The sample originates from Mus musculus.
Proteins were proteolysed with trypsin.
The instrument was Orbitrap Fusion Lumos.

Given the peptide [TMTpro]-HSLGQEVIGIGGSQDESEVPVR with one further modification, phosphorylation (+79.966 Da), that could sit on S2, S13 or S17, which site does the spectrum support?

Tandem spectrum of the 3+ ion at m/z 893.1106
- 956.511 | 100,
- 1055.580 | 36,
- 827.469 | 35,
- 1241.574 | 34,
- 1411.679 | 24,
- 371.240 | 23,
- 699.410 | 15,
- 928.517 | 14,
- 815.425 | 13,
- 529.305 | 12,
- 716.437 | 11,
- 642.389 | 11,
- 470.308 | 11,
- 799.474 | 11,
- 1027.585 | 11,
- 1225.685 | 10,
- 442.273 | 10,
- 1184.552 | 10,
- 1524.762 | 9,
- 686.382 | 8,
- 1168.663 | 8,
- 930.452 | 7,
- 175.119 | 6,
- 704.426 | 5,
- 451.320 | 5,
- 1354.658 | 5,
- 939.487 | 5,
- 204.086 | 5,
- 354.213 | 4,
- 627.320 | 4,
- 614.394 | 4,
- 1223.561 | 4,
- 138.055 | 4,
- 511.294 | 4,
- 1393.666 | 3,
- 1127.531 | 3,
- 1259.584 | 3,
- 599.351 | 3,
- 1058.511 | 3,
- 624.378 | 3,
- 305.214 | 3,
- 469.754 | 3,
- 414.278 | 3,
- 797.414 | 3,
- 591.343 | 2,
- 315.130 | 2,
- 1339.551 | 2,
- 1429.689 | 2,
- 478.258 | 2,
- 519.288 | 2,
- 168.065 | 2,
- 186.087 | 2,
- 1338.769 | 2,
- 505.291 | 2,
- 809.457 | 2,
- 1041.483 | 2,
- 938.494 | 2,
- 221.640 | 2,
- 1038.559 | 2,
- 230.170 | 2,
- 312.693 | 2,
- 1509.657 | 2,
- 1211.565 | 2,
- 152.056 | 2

The modification sits at S13, so the peptide is [TMTpro]-HSLGQEVIGIGGS[Phospho]QDESEVPVR. The site that agrees with y6 at 686.382, y7 at 815.425 and y8 at 930.452 is S13 and not S17. Localization to S13 is in line with b5 at 827.469, b6 at 956.511 and b7 at 1055.580; localization to S2 is not.

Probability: 0.99
Fragment assignments: 175.12 is y1; 186.09 is internal GQ; 221.64 is b1++; 305.21 is intact tag; 312.69 is b3-H2O++; 315.13 is internal GQE; 354.21 is y3-NH3; 371.24 is y3; 414.28 is a1; 442.27 is b1; 469.75 is b6-H2O++; 470.31 is y4; 511.29 is b2-H2O; 519.29 is b7-H2O++; 529.31 is b2; 599.35 is y5; 614.39 is a3; 624.38 is b3-H2O; 642.39 is b3; 686.38 is y6; 699.41 is b4; 797.41 is y7-H2O; 799.47 is a5; 809.46 is b5-H2O; 815.43 is y7; 827.47 is b5; 928.52 is a6; 930.45 is y8; 938.49 is b6-H2O; 939.49 is b6-NH3; 956.51 is b6; 1027.59 is a7; 1038.56 is b7-NH3; 1041.48 is y9-NH3; 1055.58 is b7; 1058.51 is y9; 1127.53 is y10-H3PO4; 1168.66 is b8; 1184.55 is y11-H3PO4; 1225.69 is b9; 1241.57 is y12-H3PO4; 1338.77 is b10; 1339.55 is y12; 1354.66 is y13-H3PO4; 1411.68 is y14-H3PO4; 1509.66 is y14; 1524.76 is y15-H3PO4